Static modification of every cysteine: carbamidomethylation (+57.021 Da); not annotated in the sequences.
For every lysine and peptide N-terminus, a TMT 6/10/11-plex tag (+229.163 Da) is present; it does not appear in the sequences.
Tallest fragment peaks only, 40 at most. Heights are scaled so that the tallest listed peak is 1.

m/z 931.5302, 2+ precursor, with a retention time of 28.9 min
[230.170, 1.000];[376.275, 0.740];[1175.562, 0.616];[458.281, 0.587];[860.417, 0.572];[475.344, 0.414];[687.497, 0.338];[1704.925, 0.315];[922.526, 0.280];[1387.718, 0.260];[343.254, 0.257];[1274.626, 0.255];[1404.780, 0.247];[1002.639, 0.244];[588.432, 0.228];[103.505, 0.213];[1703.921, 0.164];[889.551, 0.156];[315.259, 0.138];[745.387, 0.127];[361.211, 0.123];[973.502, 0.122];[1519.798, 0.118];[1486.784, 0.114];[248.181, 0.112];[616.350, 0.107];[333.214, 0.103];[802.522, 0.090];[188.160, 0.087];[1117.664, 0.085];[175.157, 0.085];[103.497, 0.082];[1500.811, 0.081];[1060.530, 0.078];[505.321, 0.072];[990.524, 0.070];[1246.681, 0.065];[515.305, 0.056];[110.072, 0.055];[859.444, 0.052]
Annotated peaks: 376.275: y1; 475.344: y2; 588.432: y3; 687.497: y4; 802.522: y5; 889.551: y6; 1002.639: y7; 1117.664: y8; 1404.780: y11; 1519.798: y12; 343.254: b1; 458.281: b2; 515.305: b3; 616.350: b4; 745.387: b5; 860.417: b6; 973.502: b7; 1060.530: b8; 1175.562: b9; 1274.626: b10; 1387.718: b11; 1486.784: b12; 315.259: a1; 922.526: p-H2O^2; 230.170: cleaved tag
Likeliest peptide: LN(deam)GTEDLSDVIVK
Confidence in the match: 99%
Molecular formula: C76[13C]8H142N16[15N]2O28
Calculated monoisotopic mass: 1861.0450 Da
Share of listed intensity explained: 81%
From protein: Condensin complex subunit 2 (NCAPH, A0A8V0ZAJ5)
Taxon: Gallus gallus
Observed mass: 1861.046 Da
Order not fixed by the main ion series: none

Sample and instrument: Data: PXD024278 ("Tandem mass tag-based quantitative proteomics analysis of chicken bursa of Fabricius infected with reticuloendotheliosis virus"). Source organism: Gallus gallus. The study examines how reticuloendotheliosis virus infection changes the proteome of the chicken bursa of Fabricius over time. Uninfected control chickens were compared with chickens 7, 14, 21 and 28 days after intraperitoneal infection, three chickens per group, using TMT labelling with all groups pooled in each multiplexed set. The sample: strain: specific-pathogen-free chicken; material: bursa of Fabricius; fraction: 5. Cleavage enzyme: trypsin. Spectra were recorded on Q Exactive Plus using HCD fragmentation.